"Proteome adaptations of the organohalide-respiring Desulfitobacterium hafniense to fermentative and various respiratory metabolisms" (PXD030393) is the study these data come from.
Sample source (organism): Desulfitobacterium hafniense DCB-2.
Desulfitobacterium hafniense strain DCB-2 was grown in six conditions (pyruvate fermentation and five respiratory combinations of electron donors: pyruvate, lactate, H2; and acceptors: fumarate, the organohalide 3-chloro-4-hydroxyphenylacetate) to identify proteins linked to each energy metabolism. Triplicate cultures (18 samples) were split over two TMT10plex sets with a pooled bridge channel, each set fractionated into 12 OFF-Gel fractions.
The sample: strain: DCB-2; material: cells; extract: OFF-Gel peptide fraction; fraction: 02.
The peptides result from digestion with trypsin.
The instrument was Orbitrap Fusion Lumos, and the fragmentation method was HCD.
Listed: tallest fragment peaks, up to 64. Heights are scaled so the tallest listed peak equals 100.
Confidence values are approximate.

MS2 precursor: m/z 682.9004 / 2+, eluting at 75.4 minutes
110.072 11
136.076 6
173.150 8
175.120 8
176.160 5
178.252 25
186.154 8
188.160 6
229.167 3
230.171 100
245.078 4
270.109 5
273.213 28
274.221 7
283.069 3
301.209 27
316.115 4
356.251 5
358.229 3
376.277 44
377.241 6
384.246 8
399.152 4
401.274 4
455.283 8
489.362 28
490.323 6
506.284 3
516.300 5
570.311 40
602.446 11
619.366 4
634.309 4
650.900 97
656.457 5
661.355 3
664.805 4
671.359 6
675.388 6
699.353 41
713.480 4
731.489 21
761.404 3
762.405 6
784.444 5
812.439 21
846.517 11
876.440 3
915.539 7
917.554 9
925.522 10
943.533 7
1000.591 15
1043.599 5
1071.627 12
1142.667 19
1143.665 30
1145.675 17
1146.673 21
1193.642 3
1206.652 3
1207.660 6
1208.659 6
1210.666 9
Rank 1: (+229.16)-AM(+15.99)ADEILK(+229.16), probability 99%
Formula: C54[13C]8H107N11[15N]2O18S; Calculated mass: 1363.7787 Da; Error: +5.5 ppm; Intensity explained: 62%; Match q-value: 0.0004; Protein: 3'-phosphate/5'-hydroxy nucleic acid ligase (Dhaf_2546, B8FV64); Position in protein: 255-262; Measured neutral mass: 1363.786 Da
Peak labels: {"y1": 376.277, "y2": 489.362, "y3": 602.446, "y4": 731.489, "y5": 846.517, "y6": 917.554, "b1": 301.209, "b4": 634.309, "b6": 876.440, "y4-H2O": 713.480, "y7-CH4SO": 1000.591, "b2-CH4SO": 384.246, "b3-CH4SO": 455.283, "b4-CH4SO": 570.311, "b5-CH4SO": 699.353, "b6-CH4SO": 812.439, "b7-CH4SO": 925.522, "a1": 273.213, "precursor-CH4SO 2+": 650.900, "int. ADE": 316.115, "tag ion": 230.171}